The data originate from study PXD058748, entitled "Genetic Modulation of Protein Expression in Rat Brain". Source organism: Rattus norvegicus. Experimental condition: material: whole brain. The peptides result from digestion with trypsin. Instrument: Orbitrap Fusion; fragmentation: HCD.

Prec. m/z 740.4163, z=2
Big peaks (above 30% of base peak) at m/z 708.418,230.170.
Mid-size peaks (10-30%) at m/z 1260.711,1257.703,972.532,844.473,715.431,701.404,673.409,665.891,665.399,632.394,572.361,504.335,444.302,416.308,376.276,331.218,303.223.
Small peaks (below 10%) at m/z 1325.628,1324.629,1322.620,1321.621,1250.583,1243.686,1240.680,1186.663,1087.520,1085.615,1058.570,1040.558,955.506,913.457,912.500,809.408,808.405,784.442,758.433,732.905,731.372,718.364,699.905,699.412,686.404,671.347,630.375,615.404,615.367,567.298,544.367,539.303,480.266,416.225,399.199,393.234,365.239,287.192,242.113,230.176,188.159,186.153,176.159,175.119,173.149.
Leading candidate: [+229.1629]-TIQEM[+15.9949]QQK[+229.1629]
Est. probability: 99%
Modified residues: a TMT 6/10/11-plex tag on the N-terminus, oxidation on M5 and a TMT 6/10/11-plex tag on K8 | Elemental formula: C57[13C]8H112N14[15N]2O20S | Monoisotopic mass: 1478.8169 Da | Error: +0.8 ppm | Explained intensity: 60% | Backbone bonds with an ion: 7 of 7 | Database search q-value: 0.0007 | Order not shown by the fragments: none
Assigned peaks:
m/z 230.170: whole tag
m/z 303.223: a1
m/z 331.218: b1
m/z 376.276: y1
m/z 416.308: a2
m/z 444.302: b2
m/z 504.335: y2
m/z 544.367: a3
m/z 572.361: b3
m/z 615.367: y3-NH3
m/z 632.394: y3
m/z 673.409: a4
m/z 701.404: b4
m/z 708.418: p-CH4SO²⁺
m/z 715.431: y4-CH4SO
m/z 784.442: b5-CH4SO
m/z 844.473: y5-CH4SO
m/z 912.500: b6-CH4SO
m/z 972.532: y6-CH4SO
m/z 1040.558: b7-CH4SO
m/z 1085.615: y7-CH4SO